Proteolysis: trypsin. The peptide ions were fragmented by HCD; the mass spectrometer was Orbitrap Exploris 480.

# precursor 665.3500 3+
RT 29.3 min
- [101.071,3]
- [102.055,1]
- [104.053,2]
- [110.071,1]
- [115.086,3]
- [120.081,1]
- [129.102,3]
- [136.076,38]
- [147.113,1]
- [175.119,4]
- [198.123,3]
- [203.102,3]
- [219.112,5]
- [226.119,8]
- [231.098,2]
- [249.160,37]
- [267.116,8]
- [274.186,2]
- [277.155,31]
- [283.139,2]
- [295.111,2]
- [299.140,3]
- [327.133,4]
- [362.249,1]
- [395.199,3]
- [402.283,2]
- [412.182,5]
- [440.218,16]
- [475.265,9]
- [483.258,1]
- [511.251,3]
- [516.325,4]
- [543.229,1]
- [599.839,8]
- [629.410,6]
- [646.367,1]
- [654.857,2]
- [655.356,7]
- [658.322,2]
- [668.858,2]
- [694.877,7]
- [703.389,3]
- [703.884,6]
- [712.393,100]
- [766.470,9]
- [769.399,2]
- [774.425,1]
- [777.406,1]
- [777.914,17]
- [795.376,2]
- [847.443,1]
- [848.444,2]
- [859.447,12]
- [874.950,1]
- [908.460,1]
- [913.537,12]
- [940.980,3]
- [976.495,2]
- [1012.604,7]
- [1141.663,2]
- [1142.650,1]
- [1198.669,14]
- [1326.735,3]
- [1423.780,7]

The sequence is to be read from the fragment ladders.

The precursor appears at m/z 665.3500 with charge 3+; its neutral mass is 1993.028 Da.

The y ladder begins at 19.018 (water plus a proton) and is read from the C-terminus:
y1 175.119: +156.101 = R
y2 274.186: +99.067 = V
y3 402.283: +128.097 = K
y4 516.325: +114.042 = N
y5 629.410: +113.085 = L/I
y6 766.470: +137.060 = H
y7 913.537: +147.067 = F
y8 1012.604: +99.067 = V
y? 1198.669: +186.065 = a gap consistent with W, or A + D, or E + G
y? 1326.735: +128.066 = Q
y? 1423.780: +97.045 = P
Taking the last y ion from MH+ leaves 570.26 = a gap (residues unknown)

In the b series, reading runs from the N-terminus and begins at a proton (1.007):
b2 277.155: +276.148 = a gap consistent with L/I + Y
b3 440.218: +163.063 = Y

Joining the ladders at b 440.218 and y 1423.780: 131.04 = M

These singly charged ions give only part of the sequence: [276.148 Da]YMPQ[186.065 Da]VFHLNKVR. Each L may be isoleucine.

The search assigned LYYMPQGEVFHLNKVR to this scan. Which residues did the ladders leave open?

276.148: LY, 276.147 by calculation
186.065: GE, 186.064 by calculation
Total: 1993.024 Da calculated, 1993.028 Da from the precursor.

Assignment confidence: confident
Annotation:
* 101.071 = Imm-Q
* 102.055 = Imm-E
* 104.053 = Imm-M
* 110.071 = Imm-H
* 120.081 = Imm-F
* 136.076 = Imm-Y
* 175.119 = y1
* 198.123 = int PQ-CO
* 226.119 = int PQ
* 249.160 = a2
* 267.116 = int YM-CO
* 274.186 = y2
* 277.155 = b2
* 283.139 = int PQG
* 295.111 = int YM
* 299.140 = int YY-CO
* 327.133 = int YY
* 402.283 = y3
* 412.182 = int PQGE
* 440.218 = b3
* 511.251 = int PQGEV
* 516.325 = y4
* 599.839 = y10 2+
* 629.410 = y5
* 654.857 = y11-H2O 2+
* 655.356 = y11-NH3 2+
* 658.322 = int PQGEVF
* 703.389 = y12-H2O 2+
* 703.884 = y12-NH3 2+
* 712.393 = y12 2+
* 766.470 = y6
* 769.399 = y13-NH3 2+
* 777.914 = y13 2+
* 859.447 = y14 2+
* 913.537 = y7
* 940.980 = y15 2+
* 1012.604 = y8
* 1198.669 = y10
* 1326.735 = y11
* 1423.780 = y12